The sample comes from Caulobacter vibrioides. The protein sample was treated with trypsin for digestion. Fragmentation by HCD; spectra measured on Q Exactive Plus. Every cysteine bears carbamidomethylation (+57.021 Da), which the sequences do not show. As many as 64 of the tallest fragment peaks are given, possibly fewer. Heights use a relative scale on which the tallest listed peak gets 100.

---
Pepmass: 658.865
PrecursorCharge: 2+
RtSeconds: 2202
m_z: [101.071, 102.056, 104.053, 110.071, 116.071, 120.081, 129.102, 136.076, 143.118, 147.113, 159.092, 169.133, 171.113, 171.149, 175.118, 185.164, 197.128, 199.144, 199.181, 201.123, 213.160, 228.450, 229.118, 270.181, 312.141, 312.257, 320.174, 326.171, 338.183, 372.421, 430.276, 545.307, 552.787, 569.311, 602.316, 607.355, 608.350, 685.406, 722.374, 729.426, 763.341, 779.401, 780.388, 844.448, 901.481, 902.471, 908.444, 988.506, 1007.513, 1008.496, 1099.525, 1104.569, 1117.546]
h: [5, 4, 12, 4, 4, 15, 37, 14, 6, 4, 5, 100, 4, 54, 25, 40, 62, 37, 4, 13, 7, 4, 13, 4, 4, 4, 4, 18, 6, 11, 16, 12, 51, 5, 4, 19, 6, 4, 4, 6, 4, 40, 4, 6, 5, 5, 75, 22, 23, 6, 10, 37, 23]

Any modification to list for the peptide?
No, nothing to report.

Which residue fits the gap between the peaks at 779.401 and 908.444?
For a gap of 129.043, the match is glutamate (E), with residue mass 129.043.

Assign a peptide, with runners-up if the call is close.
1) LVPVEGDGVIYR - 99%

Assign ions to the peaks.
y8 = 908.444, y10 2+ = 552.787, a2 = 185.164, y7 = 779.401, y10 = 1104.569, y1 = 175.118, y9 = 1007.513, y5 = 607.355, int(PVE) = 326.171, immonium Y = 136.076, b2 = 213.160, y2 = 338.183, y11 2+ = 602.316, y6 = 722.374, immonium E = 102.056, int(GVI) = 270.181